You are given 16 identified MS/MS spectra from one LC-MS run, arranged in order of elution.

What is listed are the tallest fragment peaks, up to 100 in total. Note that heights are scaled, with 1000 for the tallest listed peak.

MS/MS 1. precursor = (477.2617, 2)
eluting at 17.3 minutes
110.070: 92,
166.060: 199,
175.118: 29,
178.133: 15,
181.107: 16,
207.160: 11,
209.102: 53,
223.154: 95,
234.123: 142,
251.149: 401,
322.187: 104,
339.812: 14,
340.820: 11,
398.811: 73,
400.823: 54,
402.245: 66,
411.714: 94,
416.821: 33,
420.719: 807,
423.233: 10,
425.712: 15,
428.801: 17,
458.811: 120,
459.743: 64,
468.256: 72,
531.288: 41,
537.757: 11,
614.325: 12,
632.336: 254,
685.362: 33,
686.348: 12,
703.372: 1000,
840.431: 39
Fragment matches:
* 175.118 = y1
* 402.245 = y4
* 531.288 = y5
* 632.336 = y6
* 703.372 = y7
* 840.431 = y8
* 420.719 = y8^2
* 251.149 = b2
* 322.187 = b3
* 423.233 = b4
* 614.325 = y6-H2O
* 685.362 = y7-H2O
* 686.348 = y7-NH3
* 411.714 = y8-H2O^2
* 223.154 = a2
* 468.256 = prec-H2O^2
* 181.107 = int(HA-CO)
* 209.102 = int(HA)
* 110.070 = imm(H)
Call: IHATEGGIR, probability 99%
Backbone bonds with an ion: 6 of 8

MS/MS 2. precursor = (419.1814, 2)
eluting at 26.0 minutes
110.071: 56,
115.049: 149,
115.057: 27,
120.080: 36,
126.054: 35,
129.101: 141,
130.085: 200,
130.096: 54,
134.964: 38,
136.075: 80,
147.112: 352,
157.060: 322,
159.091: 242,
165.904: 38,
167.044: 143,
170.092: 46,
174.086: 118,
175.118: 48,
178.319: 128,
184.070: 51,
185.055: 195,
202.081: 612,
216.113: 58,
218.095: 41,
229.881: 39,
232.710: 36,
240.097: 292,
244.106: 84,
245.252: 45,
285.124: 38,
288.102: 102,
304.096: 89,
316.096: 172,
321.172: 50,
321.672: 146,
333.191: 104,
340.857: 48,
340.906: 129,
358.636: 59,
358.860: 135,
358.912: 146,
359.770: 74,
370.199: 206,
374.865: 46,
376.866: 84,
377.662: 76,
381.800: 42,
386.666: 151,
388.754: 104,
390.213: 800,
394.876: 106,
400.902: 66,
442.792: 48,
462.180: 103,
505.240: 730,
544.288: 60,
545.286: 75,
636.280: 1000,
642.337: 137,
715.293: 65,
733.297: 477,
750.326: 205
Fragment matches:
* 147.112 = y1
* 333.191 = y2
* 390.213 = y3
* 505.240 = y4
* 636.280 = y5
* 750.326 = y6
* 202.081 = b2
* 129.101 = y1-H2O
* 130.085 = y1-NH3
* 733.297 = y6-NH3
* 184.070 = b2-H2O
* 185.055 = b2-NH3
* 316.096 = b3-NH3
* 174.086 = a2
* 216.113 = int(GW-CO)
* 244.106 = int(GW)
* 304.096 = int(MDG)
* 159.091 = imm(W)
Call: SNMDGWK, probability 99%
Backbone bonds with an ion: 6 of 6

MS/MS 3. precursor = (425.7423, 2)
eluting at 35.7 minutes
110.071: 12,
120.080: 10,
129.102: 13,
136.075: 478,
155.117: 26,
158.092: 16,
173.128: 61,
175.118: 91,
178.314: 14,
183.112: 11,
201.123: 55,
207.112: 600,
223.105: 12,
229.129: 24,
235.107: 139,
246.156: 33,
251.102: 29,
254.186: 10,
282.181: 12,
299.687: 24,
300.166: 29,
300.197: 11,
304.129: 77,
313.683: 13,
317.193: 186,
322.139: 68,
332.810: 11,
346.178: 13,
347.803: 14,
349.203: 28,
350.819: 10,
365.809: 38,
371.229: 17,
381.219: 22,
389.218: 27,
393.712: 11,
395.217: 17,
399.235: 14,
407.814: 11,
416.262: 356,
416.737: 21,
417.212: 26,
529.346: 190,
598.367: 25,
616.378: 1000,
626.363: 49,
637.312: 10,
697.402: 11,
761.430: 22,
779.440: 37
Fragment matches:
* 175.118 = y1
* 246.156 = y2
* 317.193 = y3
* 416.262 = y4
* 529.346 = y5
* 616.378 = y6
* 779.440 = y7
* 235.107 = b2
* 322.139 = b3
* 158.092 = y1-NH3
* 229.129 = y2-NH3
* 300.166 = y3-NH3
* 399.235 = y4-NH3
* 598.367 = y6-H2O
* 299.687 = y6-H2O^2
* 761.430 = y7-H2O
* 381.219 = y7-H2O^2
* 304.129 = b3-H2O
* 417.212 = b4-H2O
* 207.112 = a2
* 416.737 = prec-H2O^2
* 173.128 = int(SL-CO)
* 183.112 = int(SL-H2O)
* 201.123 = int(SL)
* 223.105 = int(YS-CO)
* 251.102 = int(YS)
* 371.229 = int(SLVA)
* 136.075 = imm(Y)
Call: AYSLVAAR, probability 99%
Backbone bonds with an ion: 7 of 7

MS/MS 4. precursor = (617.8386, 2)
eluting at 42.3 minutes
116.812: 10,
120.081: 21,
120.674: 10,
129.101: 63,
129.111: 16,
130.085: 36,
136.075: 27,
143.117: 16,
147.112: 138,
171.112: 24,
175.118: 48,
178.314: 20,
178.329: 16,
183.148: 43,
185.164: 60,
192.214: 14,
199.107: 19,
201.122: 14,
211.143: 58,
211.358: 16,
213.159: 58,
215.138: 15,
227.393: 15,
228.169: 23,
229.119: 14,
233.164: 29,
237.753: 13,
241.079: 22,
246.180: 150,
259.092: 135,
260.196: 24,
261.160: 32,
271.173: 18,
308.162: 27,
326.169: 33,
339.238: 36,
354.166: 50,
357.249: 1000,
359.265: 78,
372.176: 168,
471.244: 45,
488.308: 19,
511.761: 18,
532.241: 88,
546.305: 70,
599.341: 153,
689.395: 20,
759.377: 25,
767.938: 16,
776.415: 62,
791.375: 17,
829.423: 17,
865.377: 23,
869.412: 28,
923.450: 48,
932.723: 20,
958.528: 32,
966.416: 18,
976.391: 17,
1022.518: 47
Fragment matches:
* 147.112 = y1
* 689.395 = y7
* 776.415 = y8
* 923.450 = y9
* 1022.518 = y10
* 511.761 = y10^2
* 213.159 = b2
* 546.305 = b5
* 129.101 = y1-H2O
* 130.085 = y1-NH3
* 201.122 = y2-NH3
* 759.377 = y8-NH3
* 185.164 = a2
Call: IVVM[+15.9949]SATLDAAK, probability 90%
Backbone bonds with an ion: 5 of 11

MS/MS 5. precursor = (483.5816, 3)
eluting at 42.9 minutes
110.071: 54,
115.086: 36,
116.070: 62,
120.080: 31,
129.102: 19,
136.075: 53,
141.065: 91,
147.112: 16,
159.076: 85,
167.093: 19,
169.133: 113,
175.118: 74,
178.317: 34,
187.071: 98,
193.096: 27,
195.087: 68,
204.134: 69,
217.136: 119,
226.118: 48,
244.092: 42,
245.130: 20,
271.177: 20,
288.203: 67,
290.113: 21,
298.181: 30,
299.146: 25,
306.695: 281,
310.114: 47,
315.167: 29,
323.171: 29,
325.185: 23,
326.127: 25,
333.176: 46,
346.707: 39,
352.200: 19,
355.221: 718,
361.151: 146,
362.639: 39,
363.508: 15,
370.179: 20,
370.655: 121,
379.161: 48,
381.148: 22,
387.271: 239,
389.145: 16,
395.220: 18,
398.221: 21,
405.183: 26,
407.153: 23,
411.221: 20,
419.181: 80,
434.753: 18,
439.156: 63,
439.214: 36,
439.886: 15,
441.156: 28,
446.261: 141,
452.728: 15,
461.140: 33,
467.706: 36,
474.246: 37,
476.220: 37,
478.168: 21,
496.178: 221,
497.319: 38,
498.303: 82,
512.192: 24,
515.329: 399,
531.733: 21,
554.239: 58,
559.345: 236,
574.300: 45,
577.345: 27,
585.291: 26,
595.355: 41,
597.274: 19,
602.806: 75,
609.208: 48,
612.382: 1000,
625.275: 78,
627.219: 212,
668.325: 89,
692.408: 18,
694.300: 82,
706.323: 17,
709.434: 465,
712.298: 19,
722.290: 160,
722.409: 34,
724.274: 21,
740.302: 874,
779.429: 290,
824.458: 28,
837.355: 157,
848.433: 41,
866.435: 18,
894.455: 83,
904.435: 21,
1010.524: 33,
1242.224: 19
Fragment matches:
* 175.118 = y1
* 288.203 = y2
* 387.271 = y3
* 515.329 = y4
* 612.382 = y5
* 306.695 = y5^2
* 709.434 = y6
* 355.221 = y6^2
* 824.458 = y7
* 1010.524 = y9
* 574.300 = y10^2
* 602.806 = y11^2
* 668.325 = y12^2
* 245.130 = b2
* 439.214 = b4
* 554.239 = b5
* 625.275 = b6
* 740.302 = b7
* 370.655 = b7^2
* 837.355 = b8
* 419.181 = b8^2
* 467.706 = b9^2
* 531.733 = b10^2
* 271.177 = y2-NH3
* 497.319 = y4-H2O
* 498.303 = y4-NH3
* 595.355 = y5-NH3
* 298.181 = y5-NH3^2
* 692.408 = y6-NH3
* 346.707 = y6-NH3^2
* 722.290 = b7-H2O
* 217.136 = a2
* 159.076 = int(DA-CO)
* 167.093 = int(GH-CO)
* 187.071 = int(DA)
* 195.087 = int(GH)
* 226.118 = int(PQ)
* 310.114 = int(GHD)
* 323.171 = int(PPQ)
* 325.185 = int(PQV)
* 326.127 = int(MGH)
* 381.148 = int(GHDA)
* 439.156 = int(HDAD)
* 441.156 = int(MGHD)
* 110.071 = imm(H)
Call: LMGHDADPPQVLR, probability 99%
Backbone bonds with an ion: 12 of 12

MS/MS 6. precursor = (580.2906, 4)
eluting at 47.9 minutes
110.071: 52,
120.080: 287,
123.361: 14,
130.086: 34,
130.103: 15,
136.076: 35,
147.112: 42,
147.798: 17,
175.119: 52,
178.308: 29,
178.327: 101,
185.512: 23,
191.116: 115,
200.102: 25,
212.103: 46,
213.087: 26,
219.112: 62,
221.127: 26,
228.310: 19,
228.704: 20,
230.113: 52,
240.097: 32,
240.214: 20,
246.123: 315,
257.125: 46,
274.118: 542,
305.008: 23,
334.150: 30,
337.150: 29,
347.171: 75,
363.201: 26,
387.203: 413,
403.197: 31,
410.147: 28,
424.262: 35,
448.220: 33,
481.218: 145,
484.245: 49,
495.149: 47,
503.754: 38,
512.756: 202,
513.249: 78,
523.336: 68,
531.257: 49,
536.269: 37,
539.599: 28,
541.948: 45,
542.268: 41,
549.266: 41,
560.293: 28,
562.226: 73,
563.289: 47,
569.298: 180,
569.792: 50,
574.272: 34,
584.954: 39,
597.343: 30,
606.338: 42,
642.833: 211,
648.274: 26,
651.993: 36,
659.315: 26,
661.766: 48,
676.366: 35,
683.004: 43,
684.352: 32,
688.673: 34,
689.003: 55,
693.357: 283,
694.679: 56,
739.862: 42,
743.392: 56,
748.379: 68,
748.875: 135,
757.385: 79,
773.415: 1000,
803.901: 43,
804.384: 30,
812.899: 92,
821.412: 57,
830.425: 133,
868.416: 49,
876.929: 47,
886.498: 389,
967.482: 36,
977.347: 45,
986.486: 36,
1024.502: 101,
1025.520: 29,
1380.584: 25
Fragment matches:
* 175.119 = y1
* 606.338 = y5
* 743.392 = y6
* 830.425 = y7
* 967.482 = y8
* 484.245 = y8^2
* 1024.502 = y9
* 512.756 = y9^2
* 569.298 = y10^2
* 642.833 = y11^2
* 693.357 = y12^2
* 757.385 = y13^2
* 821.412 = y14^2
* 986.486 = y17^2
* 219.112 = b2
* 347.171 = b3
* 448.220 = b4
* 549.266 = b5
* 503.754 = y9-H2O^2
* 560.293 = y10-H2O^2
* 684.352 = y12-H2O^2
* 748.379 = y13-H2O^2
* 748.875 = y13-NH3^2
* 812.899 = y14-NH3^2
* 876.929 = y15-NH3^2
* 531.257 = b5-H2O
* 659.315 = b6-H2O
* 191.116 = a2
* 110.071 = imm(H)
* 120.080 = imm(F)
Call: FAQTTQQQTFIGHSHNGLFR, probability 99%
Backbone bonds with an ion: 15 of 19

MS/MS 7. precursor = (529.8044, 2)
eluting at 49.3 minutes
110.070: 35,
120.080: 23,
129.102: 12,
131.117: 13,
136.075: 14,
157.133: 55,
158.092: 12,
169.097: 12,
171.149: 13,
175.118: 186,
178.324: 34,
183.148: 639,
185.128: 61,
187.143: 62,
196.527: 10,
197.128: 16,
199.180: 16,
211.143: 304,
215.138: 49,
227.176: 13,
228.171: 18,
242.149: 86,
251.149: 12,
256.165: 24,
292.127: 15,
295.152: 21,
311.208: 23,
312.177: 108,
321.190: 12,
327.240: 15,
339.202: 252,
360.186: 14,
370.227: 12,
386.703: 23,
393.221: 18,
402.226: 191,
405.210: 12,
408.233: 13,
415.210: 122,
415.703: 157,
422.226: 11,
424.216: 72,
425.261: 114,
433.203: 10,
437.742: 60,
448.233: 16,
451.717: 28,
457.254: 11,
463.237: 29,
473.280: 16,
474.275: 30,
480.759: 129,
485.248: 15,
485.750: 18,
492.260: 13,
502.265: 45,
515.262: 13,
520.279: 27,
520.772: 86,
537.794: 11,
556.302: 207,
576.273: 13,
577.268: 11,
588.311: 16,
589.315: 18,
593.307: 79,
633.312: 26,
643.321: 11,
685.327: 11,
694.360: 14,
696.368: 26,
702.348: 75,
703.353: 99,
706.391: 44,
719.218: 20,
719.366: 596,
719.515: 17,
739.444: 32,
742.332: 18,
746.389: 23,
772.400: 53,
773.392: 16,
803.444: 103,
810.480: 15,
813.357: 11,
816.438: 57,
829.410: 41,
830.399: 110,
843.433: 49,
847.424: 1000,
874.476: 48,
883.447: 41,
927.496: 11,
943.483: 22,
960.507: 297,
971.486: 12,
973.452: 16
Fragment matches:
* 175.118 = y1
* 492.260 = y4
* 593.307 = y5
* 706.391 = y6
* 803.444 = y7
* 402.226 = y7^2
* 874.476 = y8
* 437.742 = y8^2
* 185.128 = b2
* 256.165 = b3
* 158.092 = y1-NH3
* 576.273 = y5-NH3
* 739.444 = y7-CH4SO
* 370.227 = y7-CH4SO^2
* 393.221 = y7-H2O^2
* 810.480 = y8-CH4SO
* 157.133 = a2
* 228.171 = a3
Call: AIAPITGM[+15.9949]LR, probability 90%
Backbone bonds with an ion: 6 of 9

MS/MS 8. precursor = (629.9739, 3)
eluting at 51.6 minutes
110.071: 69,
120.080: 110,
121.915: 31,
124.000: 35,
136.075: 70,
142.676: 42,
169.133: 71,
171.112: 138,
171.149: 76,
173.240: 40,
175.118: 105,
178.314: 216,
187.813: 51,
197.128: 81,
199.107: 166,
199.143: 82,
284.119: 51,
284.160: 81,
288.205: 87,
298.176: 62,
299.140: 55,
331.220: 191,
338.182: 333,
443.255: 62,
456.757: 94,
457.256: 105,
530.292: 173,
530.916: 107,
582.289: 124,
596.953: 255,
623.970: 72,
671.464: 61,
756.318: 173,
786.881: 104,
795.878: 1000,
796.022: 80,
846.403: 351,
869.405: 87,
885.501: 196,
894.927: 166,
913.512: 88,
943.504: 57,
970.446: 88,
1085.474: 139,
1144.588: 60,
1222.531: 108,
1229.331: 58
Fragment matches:
* 175.118 = y1
* 338.182 = y2
* 756.318 = y6
* 869.405 = y7
* 970.446 = y8
* 1085.474 = y9
* 1222.531 = y10
* 795.878 = y14^2
* 530.916 = y14^3
* 846.403 = y15^2
* 894.927 = y16^2
* 596.953 = y16^3
* 197.128 = b2
* 298.176 = b3
* 169.133 = a2
* 623.970 = prec-H2O^3
* 171.112 = int(PT-CO)
* 199.107 = int(PT)
* 110.071 = imm(H)
* 136.075 = imm(Y)
Call: VPTPASLHDTLSTDDYR, probability 99%
Backbone bonds with an ion: 10 of 16

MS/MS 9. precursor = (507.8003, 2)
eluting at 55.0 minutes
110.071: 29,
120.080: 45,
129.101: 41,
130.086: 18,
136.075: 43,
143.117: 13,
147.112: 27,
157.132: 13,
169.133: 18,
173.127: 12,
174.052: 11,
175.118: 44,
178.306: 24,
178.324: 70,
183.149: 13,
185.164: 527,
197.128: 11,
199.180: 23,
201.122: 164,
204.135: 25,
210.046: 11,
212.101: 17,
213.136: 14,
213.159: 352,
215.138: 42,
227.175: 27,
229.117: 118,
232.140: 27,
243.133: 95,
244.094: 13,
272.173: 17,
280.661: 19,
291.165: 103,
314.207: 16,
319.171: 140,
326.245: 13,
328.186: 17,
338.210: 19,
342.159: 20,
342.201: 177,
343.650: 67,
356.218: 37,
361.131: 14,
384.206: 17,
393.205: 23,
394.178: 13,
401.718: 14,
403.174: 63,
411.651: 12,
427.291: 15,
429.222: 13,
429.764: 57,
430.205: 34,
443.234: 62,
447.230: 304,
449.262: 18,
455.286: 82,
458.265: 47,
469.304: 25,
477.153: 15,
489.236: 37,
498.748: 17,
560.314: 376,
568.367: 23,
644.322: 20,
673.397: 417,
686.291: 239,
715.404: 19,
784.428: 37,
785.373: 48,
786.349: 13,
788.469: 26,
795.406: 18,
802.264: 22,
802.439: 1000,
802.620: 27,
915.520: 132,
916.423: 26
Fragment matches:
* 175.118 = y1
* 232.140 = y2
* 319.171 = y3
* 447.230 = y4
* 560.314 = y5
* 280.661 = y5^2
* 673.397 = y6
* 802.439 = y7
* 915.520 = y8
* 458.265 = y8^2
* 213.159 = b2
* 342.201 = b3
* 455.286 = b4
* 568.367 = b5
* 429.222 = y4-H2O
* 430.205 = y4-NH3
* 784.428 = y7-H2O
* 393.205 = y7-NH3^2
* 449.262 = y8-H2O^2
* 185.164 = a2
* 314.207 = a3
* 427.291 = a4
* 199.180 = int(LL-CO)
* 215.138 = int(LE-CO)
* 227.175 = int(LL)
* 243.133 = int(LE)
* 356.218 = int(LEL)
* 469.304 = int(LELL)
Call: VLELLQSGR, probability 99%
Backbone bonds with an ion: 8 of 8

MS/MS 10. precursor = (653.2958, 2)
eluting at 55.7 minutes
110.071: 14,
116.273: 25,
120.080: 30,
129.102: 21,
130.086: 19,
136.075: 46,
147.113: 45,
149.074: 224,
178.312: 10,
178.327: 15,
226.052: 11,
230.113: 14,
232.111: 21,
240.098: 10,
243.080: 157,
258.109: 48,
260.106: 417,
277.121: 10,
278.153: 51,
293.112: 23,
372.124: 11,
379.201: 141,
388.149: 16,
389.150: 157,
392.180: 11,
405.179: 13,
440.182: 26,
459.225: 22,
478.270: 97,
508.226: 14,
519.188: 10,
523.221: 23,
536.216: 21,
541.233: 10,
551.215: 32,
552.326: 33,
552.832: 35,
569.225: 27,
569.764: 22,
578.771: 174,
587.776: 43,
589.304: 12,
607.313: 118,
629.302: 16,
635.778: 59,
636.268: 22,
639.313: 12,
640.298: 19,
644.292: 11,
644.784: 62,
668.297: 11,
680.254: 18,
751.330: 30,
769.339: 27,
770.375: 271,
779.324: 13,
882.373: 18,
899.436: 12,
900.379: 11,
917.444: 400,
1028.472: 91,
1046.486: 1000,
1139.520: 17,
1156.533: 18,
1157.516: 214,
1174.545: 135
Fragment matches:
* 147.113 = y1
* 278.153 = y2
* 379.201 = y3
* 478.270 = y4
* 607.313 = y5
* 770.375 = y6
* 917.444 = y7
* 459.225 = y7^2
* 1046.486 = y8
* 1174.545 = y9
* 587.776 = y9^2
* 260.106 = b2
* 389.150 = b3
* 536.216 = b4
* 129.102 = y1-H2O
* 130.086 = y1-NH3
* 589.304 = y5-H2O
* 899.436 = y7-H2O
* 1028.472 = y8-H2O
* 1156.533 = y9-H2O
* 1157.516 = y9-NH3
* 578.771 = y9-H2O^2
* 243.080 = b2-NH3
* 372.124 = b3-NH3
* 519.188 = b4-NH3
* 232.111 = a2
* 508.226 = a4
* 644.292 = prec-H2O^2
* 644.784 = prec-NH3^2
* 230.113 = int(QE-CO)
* 240.098 = int(QE-H2O)
* 258.109 = int(QE)
* 293.112 = int(YE)
* 392.180 = int(YEV)
* 405.179 = int(QEF)
* 440.182 = int(EFY)
* 569.225 = int(EFYE)
* 120.080 = imm(F)
* 136.075 = imm(Y)
Call: MQEFYEVTMK, probability 99%
Backbone bonds with an ion: 9 of 9

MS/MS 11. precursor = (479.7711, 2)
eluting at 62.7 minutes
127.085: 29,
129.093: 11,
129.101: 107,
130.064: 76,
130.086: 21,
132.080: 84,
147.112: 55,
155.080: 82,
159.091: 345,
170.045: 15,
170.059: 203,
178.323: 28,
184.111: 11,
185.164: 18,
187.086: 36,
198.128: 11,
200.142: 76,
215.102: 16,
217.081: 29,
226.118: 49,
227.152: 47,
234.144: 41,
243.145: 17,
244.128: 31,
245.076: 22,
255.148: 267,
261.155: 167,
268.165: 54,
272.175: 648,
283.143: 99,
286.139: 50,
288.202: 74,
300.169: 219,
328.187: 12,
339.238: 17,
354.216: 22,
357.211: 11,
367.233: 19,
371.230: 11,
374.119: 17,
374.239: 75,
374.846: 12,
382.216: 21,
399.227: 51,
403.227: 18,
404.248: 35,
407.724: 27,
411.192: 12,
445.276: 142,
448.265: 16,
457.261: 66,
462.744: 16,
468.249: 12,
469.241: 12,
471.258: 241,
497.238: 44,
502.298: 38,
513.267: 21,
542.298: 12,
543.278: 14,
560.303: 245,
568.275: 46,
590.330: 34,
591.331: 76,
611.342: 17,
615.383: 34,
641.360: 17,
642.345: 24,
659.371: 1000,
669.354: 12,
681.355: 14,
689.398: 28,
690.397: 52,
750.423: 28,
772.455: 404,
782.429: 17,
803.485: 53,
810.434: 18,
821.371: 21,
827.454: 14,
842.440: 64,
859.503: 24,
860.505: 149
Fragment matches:
* 147.112 = y1
* 261.155 = y2
* 374.239 = y3
* 445.276 = y4
* 560.303 = y5
* 659.371 = y6
* 772.455 = y7
* 300.169 = b2
* 129.101 = y1-H2O
* 130.086 = y1-NH3
* 243.145 = y2-H2O
* 244.128 = y2-NH3
* 357.211 = y3-NH3
* 543.278 = y5-NH3
* 641.360 = y6-H2O
* 642.345 = y6-NH3
* 272.175 = a2
* 471.258 = prec-NH3^2
* 215.102 = int(VD)
* 286.139 = int(VDA)
* 328.187 = int(LVD)
* 159.091 = imm(W)
Call: WLVDALNK, probability 99%
Backbone bonds with an ion: 7 of 7

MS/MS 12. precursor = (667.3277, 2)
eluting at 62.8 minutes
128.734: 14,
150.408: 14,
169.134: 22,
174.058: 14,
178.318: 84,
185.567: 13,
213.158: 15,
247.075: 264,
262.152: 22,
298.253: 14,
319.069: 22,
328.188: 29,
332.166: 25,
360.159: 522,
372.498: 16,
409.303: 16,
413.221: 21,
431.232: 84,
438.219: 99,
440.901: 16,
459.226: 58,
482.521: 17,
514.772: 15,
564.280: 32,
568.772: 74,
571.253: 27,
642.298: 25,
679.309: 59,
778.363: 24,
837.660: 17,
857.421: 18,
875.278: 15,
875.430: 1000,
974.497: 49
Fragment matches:
* 564.280 = y5
* 679.309 = y6
* 875.430 = y8
* 438.219 = y8^2
* 974.497 = y9
* 247.075 = b2
* 360.159 = b3
* 459.226 = b4
* 857.421 = y8-H2O
* 332.166 = a3
* 431.232 = a4
* 213.158 = int(LV)
* 328.188 = int(DLV)
* 571.253 = int(PVDMQ)
Call: MDLVPVDMQASK, probability 99%
Backbone bonds with an ion: 5 of 11

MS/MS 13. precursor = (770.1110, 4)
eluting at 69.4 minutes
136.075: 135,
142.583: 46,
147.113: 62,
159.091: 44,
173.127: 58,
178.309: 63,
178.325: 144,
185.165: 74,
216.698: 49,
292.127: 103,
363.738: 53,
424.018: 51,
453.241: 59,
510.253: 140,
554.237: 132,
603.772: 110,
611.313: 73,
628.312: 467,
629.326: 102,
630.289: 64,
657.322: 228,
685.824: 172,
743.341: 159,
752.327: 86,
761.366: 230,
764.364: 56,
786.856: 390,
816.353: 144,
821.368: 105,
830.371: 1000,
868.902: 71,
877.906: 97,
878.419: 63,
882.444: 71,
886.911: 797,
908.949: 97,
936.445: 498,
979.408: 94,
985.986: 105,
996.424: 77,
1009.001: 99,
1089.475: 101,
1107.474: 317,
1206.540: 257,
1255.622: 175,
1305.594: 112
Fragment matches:
* 147.113 = y1
* 882.444 = y8
* 1255.622 = y11
* 628.312 = y11^2
* 685.824 = y12^2
* 743.341 = y13^2
* 786.856 = y14^2
* 830.371 = y15^2
* 886.911 = y16^2
* 936.445 = y17^2
* 985.986 = y18^2
* 630.289 = b6
* 816.353 = b8
* 979.408 = b9
* 1107.474 = b10
* 1206.540 = b11
* 1305.594 = b12
* 821.368 = y15-H2O^2
* 877.906 = y16-H2O^2
* 1089.475 = b10-H2O
* 292.127 = int(YQ)
* 136.075 = imm(Y)
* 159.091 = imm(W)
Call: VGTDWAGEYQVVLSSDDPEFGGHNRVDK, probability 90%
Backbone bonds with an ion: 13 of 27; From protein: 1,4-alpha-glucan-branching enzyme (FGENESH: predicted gene_2.602, A0A0K3CA92)

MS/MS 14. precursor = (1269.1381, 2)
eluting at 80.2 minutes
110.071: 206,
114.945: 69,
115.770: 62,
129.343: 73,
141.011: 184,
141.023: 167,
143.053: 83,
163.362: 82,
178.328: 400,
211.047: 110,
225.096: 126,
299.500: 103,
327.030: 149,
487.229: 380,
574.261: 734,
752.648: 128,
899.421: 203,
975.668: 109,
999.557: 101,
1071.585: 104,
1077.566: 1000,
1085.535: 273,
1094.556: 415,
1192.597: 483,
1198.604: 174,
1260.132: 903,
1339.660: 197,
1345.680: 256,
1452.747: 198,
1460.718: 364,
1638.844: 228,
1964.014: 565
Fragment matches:
* 1077.566 = y11
* 1192.597 = y12
* 1339.660 = y13
* 1452.747 = y14
* 1638.844 = y16
* 1964.014 = y19
* 1094.556 = y21^2
* 487.229 = b4
* 574.261 = b5
* 899.421 = b8
* 1085.535 = b10
* 1198.604 = b11
* 1345.680 = b12
* 1460.718 = b13
* 1260.132 = prec-H2O^2
* 110.071 = imm(H)
Call: SYVHSPEVSVLFDGLSGVTGPYAR, probability 90%
Backbone bonds with an ion: 8 of 23

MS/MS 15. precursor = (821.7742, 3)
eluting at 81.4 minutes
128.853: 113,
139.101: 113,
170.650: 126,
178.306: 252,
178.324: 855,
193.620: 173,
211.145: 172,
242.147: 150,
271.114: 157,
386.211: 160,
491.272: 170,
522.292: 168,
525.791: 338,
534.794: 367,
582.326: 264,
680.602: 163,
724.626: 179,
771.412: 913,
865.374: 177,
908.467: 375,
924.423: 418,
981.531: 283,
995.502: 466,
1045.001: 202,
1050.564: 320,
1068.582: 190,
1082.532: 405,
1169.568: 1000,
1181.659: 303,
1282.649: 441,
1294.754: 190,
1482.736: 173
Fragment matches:
* 522.292 = y4
* 908.467 = y8
* 995.502 = y9
* 1082.532 = y10
* 1169.568 = y11
* 1282.649 = y12
* 771.412 = b7
* 386.211 = b7^2
* 981.531 = b9
* 491.272 = b9^2
* 1068.582 = b10
* 534.794 = b10^2
* 1181.659 = b11
* 1294.754 = b12
* 1050.564 = b10-H2O
* 525.791 = b10-H2O^2
* 582.326 = b11-H2O^2
* 211.145 = int(PI)
Call: RALTSNQPISLLSSSGTEVFDLK, probability 90%
Backbone bonds with an ion: 9 of 22

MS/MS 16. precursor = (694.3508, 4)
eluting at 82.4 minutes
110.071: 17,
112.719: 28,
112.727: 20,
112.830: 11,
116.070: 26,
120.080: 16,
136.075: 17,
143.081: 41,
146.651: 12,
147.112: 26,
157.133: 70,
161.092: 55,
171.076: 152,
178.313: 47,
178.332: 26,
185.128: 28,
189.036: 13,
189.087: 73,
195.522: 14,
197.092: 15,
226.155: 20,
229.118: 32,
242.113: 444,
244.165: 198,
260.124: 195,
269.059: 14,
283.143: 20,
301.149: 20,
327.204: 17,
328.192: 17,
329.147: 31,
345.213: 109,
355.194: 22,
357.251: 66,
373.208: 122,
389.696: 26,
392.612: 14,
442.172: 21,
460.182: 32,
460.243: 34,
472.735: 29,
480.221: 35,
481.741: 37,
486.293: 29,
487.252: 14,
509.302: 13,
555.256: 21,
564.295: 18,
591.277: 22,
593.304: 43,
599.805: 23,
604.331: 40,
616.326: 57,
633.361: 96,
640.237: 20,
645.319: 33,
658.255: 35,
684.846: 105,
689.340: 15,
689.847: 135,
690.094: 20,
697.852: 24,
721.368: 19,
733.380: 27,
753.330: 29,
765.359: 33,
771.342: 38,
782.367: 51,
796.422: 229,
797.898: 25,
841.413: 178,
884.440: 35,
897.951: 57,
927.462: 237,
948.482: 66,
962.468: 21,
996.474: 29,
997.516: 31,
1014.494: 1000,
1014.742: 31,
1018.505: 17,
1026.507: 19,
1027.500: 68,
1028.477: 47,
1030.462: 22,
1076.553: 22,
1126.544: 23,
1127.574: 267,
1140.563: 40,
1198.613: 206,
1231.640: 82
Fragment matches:
* 147.112 = y1
* 884.440 = y8
* 997.516 = y9
* 1231.640 = y11
* 616.326 = y11^2
* 697.852 = y12^2
* 733.380 = y13^2
* 797.898 = y14^2
* 841.413 = y15^2
* 897.951 = y16^2
* 948.482 = y17^2
* 1027.500 = y19^2
* 480.221 = b5
* 593.304 = b6
* 721.368 = b7
* 389.696 = b8^2
* 1140.563 = b21^2
* 689.340 = y12-NH3^2
* 1018.505 = y19-H2O^2
* 962.468 = b10-H2O
* 481.741 = b10-H2O^2
* 1076.553 = b11-NH3
* 689.847 = prec-H2O^4
* 690.094 = prec-NH3^4
* 110.071 = imm(H)
* 120.080 = imm(F)
* 136.075 = imm(Y)
Call: HDLGGLQGTTISEAYPHLIFEGFGSK, probability 99%
Backbone bonds with an ion: 15 of 25
Likely also present: STAISMYFELPK [z=2] - b2 189.087, y2 244.165, b3 260.124, y3 357.251, b4 373.208, b5 460.243, y4 486.293, b6 591.277, y5 633.361, y6 796.422, y7 927.462, y8 1014.494, y9 1127.574, y10 1198.613

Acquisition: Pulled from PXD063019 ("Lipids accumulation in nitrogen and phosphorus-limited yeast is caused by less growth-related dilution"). Organisms in this study: Yarrowia lipolytica and Rhodotorula toruloides. The sample: strain: IFO0880; material: cells; method: label-free data-dependent acquisition, Orbitrap Fusion Lumos. Enzyme used for proteolysis: trypsin. The data were collected using HCD fragmentation.